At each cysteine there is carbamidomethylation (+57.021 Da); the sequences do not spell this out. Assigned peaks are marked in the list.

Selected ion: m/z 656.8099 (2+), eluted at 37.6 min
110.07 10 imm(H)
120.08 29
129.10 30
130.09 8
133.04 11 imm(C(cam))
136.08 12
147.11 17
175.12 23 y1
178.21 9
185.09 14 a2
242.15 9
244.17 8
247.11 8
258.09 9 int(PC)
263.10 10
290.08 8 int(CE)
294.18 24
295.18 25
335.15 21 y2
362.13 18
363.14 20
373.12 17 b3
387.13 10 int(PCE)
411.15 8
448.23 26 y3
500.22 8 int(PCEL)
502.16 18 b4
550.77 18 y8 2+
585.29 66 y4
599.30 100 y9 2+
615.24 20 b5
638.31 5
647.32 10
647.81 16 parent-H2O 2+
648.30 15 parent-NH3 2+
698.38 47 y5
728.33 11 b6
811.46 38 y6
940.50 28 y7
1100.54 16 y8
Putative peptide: DPCELLHLCR
ID confidence: 0.99
Theoretical neutral mass: 1311.6064 Da; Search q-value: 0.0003; Observed mass: 1311.605 Da; Residues the ladder does not order: none

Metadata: Sample details: run type: standard; material: synthetic tryptic peptide pool. How were the spectra acquired? On Orbitrap Fusion ETD, using HCD. Sample: chemically synthesised peptides.